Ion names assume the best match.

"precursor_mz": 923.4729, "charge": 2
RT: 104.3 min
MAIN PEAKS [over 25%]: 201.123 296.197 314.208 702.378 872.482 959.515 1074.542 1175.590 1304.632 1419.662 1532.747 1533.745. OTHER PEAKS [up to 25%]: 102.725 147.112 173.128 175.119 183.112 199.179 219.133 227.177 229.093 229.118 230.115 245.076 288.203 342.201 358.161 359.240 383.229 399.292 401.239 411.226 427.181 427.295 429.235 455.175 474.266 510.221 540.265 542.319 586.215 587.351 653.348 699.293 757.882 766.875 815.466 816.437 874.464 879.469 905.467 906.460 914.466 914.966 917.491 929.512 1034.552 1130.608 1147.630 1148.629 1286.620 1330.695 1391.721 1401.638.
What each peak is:
- y1 +R, 175.119
- y2 +L, 288.203
- y3 +A, 359.240
- y4 +D, 474.266
- y5 +I, 587.351
- y6 +D, 702.378
- y7 +L, 815.466
- y8 +G, 872.482
- y9 +S, 959.515
- y10 +D, 1074.542
- y11 +T, 1175.590
- y12 +E, 1304.632
- y13 +D, 1419.662
- y14 +L, 1532.747
- y14²⁺, 766.875
- b2 +LS, 201.123
- b3 +I, 314.208
- b4 +L, 427.295
- b5 +D, 542.319
- y12-H2O, 1286.620
- y13-H2O, 1401.638
- b2-H2O, 183.112
- b3-H2O, 296.197
- b6-H2O, 653.348
- a2, 173.128
- precursor-H2O²⁺, 914.466
- precursor-NH3²⁺, 914.966
- int(IL-CO), 199.179
- int(IL), 227.177
- int(LD), 229.118
- int(DE), 245.076
- int(ILD), 342.201
- int(LDE), 358.161
- int(SILD), 429.235
- y14 iso1, 1533.745
Proposed sequence: LSILDETDSGLDIDALR, probability 0.99
Elemental formula: C78H132N20O31; Calculated monoisotopic mass: 1844.9367 Da; Bond coverage: 15 of 16; Order not shown by the fragments: L1-S2

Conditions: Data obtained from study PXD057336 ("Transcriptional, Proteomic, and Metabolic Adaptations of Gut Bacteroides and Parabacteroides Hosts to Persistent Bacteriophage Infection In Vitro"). Digestion of the proteins employed trypsin. Spectra were acquired by HCD fragmentation; the instrument was Orbitrap Exploris 480.